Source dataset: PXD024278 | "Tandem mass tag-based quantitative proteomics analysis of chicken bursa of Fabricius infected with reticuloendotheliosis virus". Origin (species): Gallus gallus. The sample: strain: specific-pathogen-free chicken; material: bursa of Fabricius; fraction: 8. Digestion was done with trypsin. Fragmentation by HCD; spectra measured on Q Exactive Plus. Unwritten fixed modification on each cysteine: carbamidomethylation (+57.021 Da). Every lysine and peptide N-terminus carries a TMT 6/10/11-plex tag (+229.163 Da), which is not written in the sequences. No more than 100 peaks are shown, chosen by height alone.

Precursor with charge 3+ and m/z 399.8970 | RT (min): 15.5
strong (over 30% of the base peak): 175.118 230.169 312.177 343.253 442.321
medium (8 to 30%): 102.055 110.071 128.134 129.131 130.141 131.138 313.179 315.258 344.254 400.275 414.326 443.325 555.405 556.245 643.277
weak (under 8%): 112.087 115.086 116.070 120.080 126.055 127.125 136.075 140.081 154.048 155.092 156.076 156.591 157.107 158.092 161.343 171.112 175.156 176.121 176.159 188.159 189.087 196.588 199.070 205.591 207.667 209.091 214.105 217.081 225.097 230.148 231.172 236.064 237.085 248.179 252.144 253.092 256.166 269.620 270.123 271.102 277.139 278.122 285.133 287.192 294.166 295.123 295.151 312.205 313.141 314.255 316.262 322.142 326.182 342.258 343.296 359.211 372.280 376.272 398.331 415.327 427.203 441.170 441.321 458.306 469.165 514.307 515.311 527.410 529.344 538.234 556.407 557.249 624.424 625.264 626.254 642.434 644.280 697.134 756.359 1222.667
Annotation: 175.118 (y1), 312.177 (y2), 156.591 (y2^2+), 427.203 (y3), 214.105 (y3^2+), 556.245 (y4), 643.277 (y5), 322.142 (y5^2+), 756.359 (y6), 343.253 (b1), 442.321 (b2), 555.405 (b3), 642.434 (b4), 157.107 (y1-H2O), 158.092 (y1-NH3), 294.166 (y2-H2O), 295.151 (y2-NH3), 205.591 (y3-NH3^2+), 538.234 (y4-H2O), 269.620 (y4-H2O^2+), 625.264 (y5-H2O), 626.254 (y5-NH3), 313.141 (y5-H2O^2+), 624.424 (b4-H2O), 315.258 (a1), 414.326 (a2), 527.410 (a3), 189.087 (internal-SE-CO), 199.070 (internal-SE-H2O), 217.081 (internal-SE), 225.097 (internal-DH-CO), 253.092 (internal-DH), 469.165 (internal-SEDH), 102.055 (imm. E), 110.071 (imm. H), 112.087 (imm. R-NH3), 230.169 (cleaved tag), 127.125 (reporter ion), 128.134 (reporter ion), 129.131 (reporter ion), 130.141 (reporter ion), 131.138 (reporter ion), 176.121 (y1 isotope), 231.172 (cleaved tag isotope), 270.123 (y4-H2O^2+ isotope), 313.179 (y2 isotope), 316.262 (a1 isotope), 344.254 (b1 isotope), 415.327 (a2 isotope), 443.325 (b2 isotope), 556.407 (b3 isotope), 557.249 (y4 isotope), 644.280 (y5 isotope)
Assignment: LVLSEDHR - secure, 99%
Modifications: only the fixed ones
Monoisotopic mass: 1196.6716 Da
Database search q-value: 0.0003
Order not fixed by the main ion series: none